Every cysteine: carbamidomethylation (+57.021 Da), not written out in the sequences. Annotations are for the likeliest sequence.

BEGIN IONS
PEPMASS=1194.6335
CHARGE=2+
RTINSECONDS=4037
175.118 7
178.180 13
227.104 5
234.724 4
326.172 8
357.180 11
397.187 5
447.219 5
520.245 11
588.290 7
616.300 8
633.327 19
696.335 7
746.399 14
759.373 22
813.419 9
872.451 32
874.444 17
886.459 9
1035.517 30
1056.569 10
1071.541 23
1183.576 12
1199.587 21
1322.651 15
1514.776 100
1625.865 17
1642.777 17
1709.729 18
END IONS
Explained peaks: 357.180 internal LQD, 447.219 y4+, 520.245 b4+, 616.300 b5-NH3+, 633.327 b5+, 746.399 b6+, 813.419 y14-NH3++, 1056.569 y18++, 1071.541 y9+, 1514.776 y13+
First choice: YLQDLLQPAFKPWELVDNAK 90%
Mods: none
Monoisotopic mass: 2387.2525 Da
Mass error: -0.0 ppm
Explained intensity: 44%
Bonds covered: 7 of 19
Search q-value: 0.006
Protein match: AT02348p (UQCR-C2, Q9VV75)
Neutral mass: 2387.252 Da

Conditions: Species: Drosophila melanogaster. Recorded for this sample: strain: S2 cells; material: nuclear extract; extract: immunoprecipitation eluate. The peptides come from proteins digested with trypsin. Measured on Orbitrap Fusion Lumos.